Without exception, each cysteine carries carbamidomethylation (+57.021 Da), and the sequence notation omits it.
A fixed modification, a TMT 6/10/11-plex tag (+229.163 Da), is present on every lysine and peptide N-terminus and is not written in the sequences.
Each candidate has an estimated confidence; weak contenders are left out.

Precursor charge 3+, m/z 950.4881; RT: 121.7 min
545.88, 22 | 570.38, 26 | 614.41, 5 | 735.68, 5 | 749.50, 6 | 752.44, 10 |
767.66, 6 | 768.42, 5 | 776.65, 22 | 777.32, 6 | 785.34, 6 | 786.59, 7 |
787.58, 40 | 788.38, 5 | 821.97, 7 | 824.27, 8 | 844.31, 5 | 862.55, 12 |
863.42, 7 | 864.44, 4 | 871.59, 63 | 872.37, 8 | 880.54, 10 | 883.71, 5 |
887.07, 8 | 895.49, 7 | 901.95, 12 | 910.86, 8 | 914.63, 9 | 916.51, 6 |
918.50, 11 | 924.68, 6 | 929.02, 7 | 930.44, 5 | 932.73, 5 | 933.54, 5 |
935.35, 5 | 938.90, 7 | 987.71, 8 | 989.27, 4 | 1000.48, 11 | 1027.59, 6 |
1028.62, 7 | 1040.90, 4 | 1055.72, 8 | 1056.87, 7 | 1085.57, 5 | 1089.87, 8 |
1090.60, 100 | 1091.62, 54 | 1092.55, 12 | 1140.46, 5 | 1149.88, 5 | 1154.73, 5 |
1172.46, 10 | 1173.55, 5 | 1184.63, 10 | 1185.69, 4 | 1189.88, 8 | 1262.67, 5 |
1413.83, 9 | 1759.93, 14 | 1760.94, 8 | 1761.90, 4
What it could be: {"LNIPDTATETQCSVPIQCTDK": "near certain"}
Molecular formula: C114[13C]8H203N29[15N]2O42S2
Calculated mass: 2848.4352 Da
Share of listed intensity explained: 58%
Cleavages seen: 11 of 20
Protein match: TRAF family member-associated NF-kappa-B activator (TANK, Q92844)
Precursor neutral mass: 2848.442 Da
Assignments:
752.44: y4+
880.54: y5+
1090.60: y7+
545.88: y7++
1189.88: y8+
570.38: b3+
883.71: b6+
1055.72: b8+
1184.63: b9+
1413.83: b11+
787.58: b12++
1759.93: b14+
929.02: b15++
862.55: y5-H2O+
821.97: b13-H2O++
871.59: b14-H2O++
1056.87: b8+ M+1
1091.62: y7+ M+1
1185.69: b9+ M+1
1760.94: b14+ M+1

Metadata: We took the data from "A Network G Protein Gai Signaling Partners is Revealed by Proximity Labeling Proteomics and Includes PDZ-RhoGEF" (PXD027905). The analysed material came from Homo sapiens. Protein digestion was performed with trypsin. Instrument and fragmentation method: Orbitrap Fusion, CID. Expect fragment mass errors of up to 0.5 m/z.